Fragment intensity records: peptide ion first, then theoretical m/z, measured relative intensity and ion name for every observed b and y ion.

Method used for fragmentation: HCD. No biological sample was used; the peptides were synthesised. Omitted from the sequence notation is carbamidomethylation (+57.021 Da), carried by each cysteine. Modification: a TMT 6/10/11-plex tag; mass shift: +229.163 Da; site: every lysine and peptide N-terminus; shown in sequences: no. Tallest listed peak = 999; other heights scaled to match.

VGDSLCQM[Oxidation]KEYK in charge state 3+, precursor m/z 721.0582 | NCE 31
329.239 333 = b1
376.276 166 = y1
501.287 999 = b3
513.323 166 = y4^2
539.339 333 = y2
668.382 333 = y3
830.944 333 = y9^2
916.968 166 = y11^2

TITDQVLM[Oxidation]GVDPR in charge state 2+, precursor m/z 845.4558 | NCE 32
175.119 50 = y1
272.172 999 = y2
331.218 30 = b1
444.302 30 = b2
545.350 20 = b3
660.377 110 = b4
788.435 50 = b5
887.504 80 = b6
1000.588 70 = b7
1030.535 10 = y9
1147.623 10 = b8
1418.740 130 = b11

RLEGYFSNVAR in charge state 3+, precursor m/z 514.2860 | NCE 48
175.119 999 = y1
193.639 290 = b1^2
246.156 210 = y2
314.703 240 = b3^2
343.213 180 = b4^2
345.224 120 = y3
386.271 100 = b1
424.745 320 = b5^2
459.267 190 = y4
498.279 210 = b6^2
499.355 20 = b2
541.795 150 = b7^2
546.299 500 = y5
598.817 160 = b8^2
628.398 80 = b3
685.419 90 = b4
693.368 200 = y6
848.483 90 = b5
856.431 30 = y7
913.453 60 = y8
995.551 30 = b6
1042.495 50 = y9
1082.583 30 = b7
1155.579 20 = y10
1196.626 40 = b8

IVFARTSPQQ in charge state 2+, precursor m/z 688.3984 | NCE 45
147.076 90 = y1
275.135 90 = y2
343.254 999 = b1
372.188 490 = y3
408.768 90 = b5^2
442.323 839 = b2
459.220 80 = y4
589.391 659 = b3
615.364 60 = b9^2
660.428 340 = b4
716.369 50 = y6
787.406 70 = y7
934.474 130 = y8
1033.542 200 = y9

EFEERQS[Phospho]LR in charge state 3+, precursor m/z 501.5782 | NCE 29
175.119 569 = y1
288.203 829 = y2
359.213 160 = b1
434.705 210 = y6^2
460.737 300 = b5^2
506.281 260 = b2
524.767 90 = b6^2
635.324 999 = b3
764.366 110 = b4